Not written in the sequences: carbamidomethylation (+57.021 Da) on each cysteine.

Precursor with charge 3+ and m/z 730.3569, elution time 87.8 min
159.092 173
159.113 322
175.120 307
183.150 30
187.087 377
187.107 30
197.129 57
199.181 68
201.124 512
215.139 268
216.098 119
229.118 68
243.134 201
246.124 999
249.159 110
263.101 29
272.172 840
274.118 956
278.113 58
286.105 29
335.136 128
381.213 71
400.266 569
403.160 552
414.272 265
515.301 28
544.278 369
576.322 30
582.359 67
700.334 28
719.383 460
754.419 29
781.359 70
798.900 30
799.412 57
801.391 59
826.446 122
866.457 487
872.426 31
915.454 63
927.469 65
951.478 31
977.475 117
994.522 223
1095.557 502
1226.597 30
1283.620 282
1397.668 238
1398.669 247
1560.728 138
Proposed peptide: SWEIIYNGMTQFGFDKPR
Match confidence: very high, 99%
Elemental formula: C101H145N25O28S
Theoretical neutral mass: 2188.0412 Da
Cleavages seen: 14 of 17
Neutral mass: 2188.049 Da
Peaks accounted for:
159.09: imm. W
175.12: y(1)
215.14: EI-CO internal
243.13: EI internal
246.12: a(2)
263.10: FD internal
272.17: y(2)
274.12: b(2)
278.11: YN internal
335.14: YNG internal
400.27: y(3)
403.16: b(3)
515.30: y(4)
719.38: y(6)
866.46: y(7)
977.48: y(8)-NH3
994.52: y(8)
1095.56: y(9)
1226.60: y(10)
1283.62: y(11)
1397.67: y(12)
1398.67: y(12) iso1
1560.73: y(13)

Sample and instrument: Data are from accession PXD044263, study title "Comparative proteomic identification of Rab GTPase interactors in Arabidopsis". The sample originates from Arabidopsis thaliana. Experimental condition: strain: Col-0; material: roots; treatment: naphthyl acetic acid; dose: 5 µM; time: 3 days after treatment (17 days growth); medium: 0.3x Murashige and Skoog, 1% sucrose, liquid; extract: anti-GFP co-immunoprecipitation of crosslinked microsomes. The digesting enzyme was trypsin. The experiment used Q Exactive as its mass spectrometer.